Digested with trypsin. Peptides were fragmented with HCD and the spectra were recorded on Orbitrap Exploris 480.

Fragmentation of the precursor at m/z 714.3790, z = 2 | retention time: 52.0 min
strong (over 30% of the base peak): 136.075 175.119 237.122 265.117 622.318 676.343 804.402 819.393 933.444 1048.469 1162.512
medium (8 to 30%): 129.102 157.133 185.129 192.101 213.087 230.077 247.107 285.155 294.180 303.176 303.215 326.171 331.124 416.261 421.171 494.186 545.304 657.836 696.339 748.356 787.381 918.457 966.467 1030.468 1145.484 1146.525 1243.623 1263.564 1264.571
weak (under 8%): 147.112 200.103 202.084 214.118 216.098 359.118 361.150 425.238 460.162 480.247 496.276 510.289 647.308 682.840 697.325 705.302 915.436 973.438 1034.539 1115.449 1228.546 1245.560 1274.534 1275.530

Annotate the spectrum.
175.119 y1+ +R; 303.215 y2+ +K; 647.308 y5+ +DND; 748.356 y6+ +T; 819.393 y7+ +A; 918.457 y8+ +V; 1243.623 y11+ +PDL; 622.318 y11++; 657.836 y12++ +A; 185.129 b2+ +IA; 510.289 b5+ +PDL; 157.133 a2+; 326.171 int(PDL); 331.124 int(TDN); 425.238 int(PDLV); 496.276 int(PDLVA)

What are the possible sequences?
IAPDLVATDNDKR
Match confidence: high, 99%
Probably co-isolated: YTNDEQMELQR, charge 2, m/z 713.81; its peaks: 265.117 b2+; 303.176 y2+; 416.261 y3+; 494.186 b4+; 545.304 y4+; 676.343 y5+; 804.402 y6+; 933.444 y7+; 1048.469 y8+; 1162.512 y9+; 1263.564 y10+